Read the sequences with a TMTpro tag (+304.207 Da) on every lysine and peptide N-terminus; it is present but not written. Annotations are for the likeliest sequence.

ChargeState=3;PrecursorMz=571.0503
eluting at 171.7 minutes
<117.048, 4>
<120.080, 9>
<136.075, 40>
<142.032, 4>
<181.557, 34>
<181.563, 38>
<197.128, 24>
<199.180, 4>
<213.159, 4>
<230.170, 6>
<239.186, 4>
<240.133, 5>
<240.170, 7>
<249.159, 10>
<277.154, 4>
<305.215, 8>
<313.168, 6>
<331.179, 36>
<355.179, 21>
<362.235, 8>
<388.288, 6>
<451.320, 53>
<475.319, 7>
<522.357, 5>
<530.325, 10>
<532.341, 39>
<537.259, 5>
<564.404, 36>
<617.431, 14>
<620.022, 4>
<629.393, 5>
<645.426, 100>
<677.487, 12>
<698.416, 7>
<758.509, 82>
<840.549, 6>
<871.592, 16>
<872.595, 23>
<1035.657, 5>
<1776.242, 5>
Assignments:
451.320  y1 +K
564.404  y2 +L
677.487  y3 +L
840.549  y4 +Y
362.235  b1 +G
475.319  b2 +L
532.341  b3 +G
645.426  b4 +I
758.509  b5 +I
871.592  b6 +I
617.431  a4
249.159  int. IY-CO
277.154  int. IY
136.075  imm. Y
305.215  intact tag
Likeliest peptide: GLGIIIYLLK
ID confidence: confident
PTMs: only the fixed ones | Theoretical neutral mass: 1710.1305 Da | Precursor error: -0.8 ppm | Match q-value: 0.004 | From protein: Nuclear pore complex protein Nup205 (NUP205, Q92621) | Protein positions: 1811-1820 | Neutral mass: 1710.129 Da | Cleavage: one end was not made by the enzyme | Order taken from the database: none

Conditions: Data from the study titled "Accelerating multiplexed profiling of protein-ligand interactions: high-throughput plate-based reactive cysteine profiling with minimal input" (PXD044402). The sample analysed here came from Homo sapiens. Experimental condition: strain: HEK293T; material: cell lysate; extract: DBIA-labelled cysteine peptides, streptavidin enrichment. Digestion enzyme: trypsin. Data were collected with HCD fragmentation on Orbitrap Eclipse.